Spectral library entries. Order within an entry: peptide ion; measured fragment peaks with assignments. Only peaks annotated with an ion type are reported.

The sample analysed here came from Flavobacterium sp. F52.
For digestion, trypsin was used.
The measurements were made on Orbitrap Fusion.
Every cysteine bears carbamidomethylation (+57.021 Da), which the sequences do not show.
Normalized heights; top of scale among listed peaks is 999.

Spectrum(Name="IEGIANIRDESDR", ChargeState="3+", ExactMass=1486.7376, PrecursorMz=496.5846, x=[243.13,445.72,488.21,489.20,502.74,506.22,538.26,594.80,614.80,621.25,623.31,678.82,679.33,687.83,873.40], rel_int=[51,15,18,88,49,25,149,49,41,46,999,64,106,690,22], label=["b2","y7++","y4-H2O","y4-NH3","y8++","y4","y9++","y10++","y11-NH3++","y5","y11++","y12-H2O++","y12-H2O++ 13C","y12++","y7-NH3"])
P(correct): 99%

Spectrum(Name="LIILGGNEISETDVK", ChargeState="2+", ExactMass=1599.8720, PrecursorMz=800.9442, x=[227.18,284.20,340.26,453.34,510.36,631.32,660.33,678.33,687.86,744.39,791.41,791.93,792.44,793.43,810.47,920.46,1034.50,1091.52,1148.54,1261.62], rel_int=[345,92,949,226,87,475,113,677,710,137,378,121,134,145,95,136,80,189,999,239], label=["b2","ILG internal","b3","b4","b5","y12++","y6-H2O","y6","y13++","y14++","y7","prec-H2O++","prec-NH3++","b8-NH3","b8","y8","y9","y10","y11","y12"])
P(correct): 99%

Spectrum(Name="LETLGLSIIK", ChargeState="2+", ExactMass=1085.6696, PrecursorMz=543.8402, x=[215.14,260.20,284.19,326.17,344.18,371.23,460.31,534.83,573.39,612.41,630.41,696.39,743.50,826.54,844.55,973.59], rel_int=[69,48,38,65,81,57,126,63,96,39,916,68,414,50,999,168], label=["a2","y2","LGL internal","b3-H2O","b3","LGLS internal","y4","prec-H2O++","y5","y6-H2O","y6","b7-H2O","y7","y8-H2O","y8","y9"])
P(correct): 99%

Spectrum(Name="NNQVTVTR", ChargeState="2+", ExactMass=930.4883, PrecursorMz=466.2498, x=[259.14,276.17,340.13,357.15,375.23,459.26,476.28,557.27,575.35,686.38,703.41,729.39,757.39,800.42,817.44], rel_int=[45,81,72,115,180,64,999,143,880,186,467,46,76,80,73], label=["y2-NH3","y2","b3-NH3","b3","y3","y4-NH3","y4","b5","y5","y6-NH3","y6","a7","b7","y7-NH3","y7"])
P(correct): 99%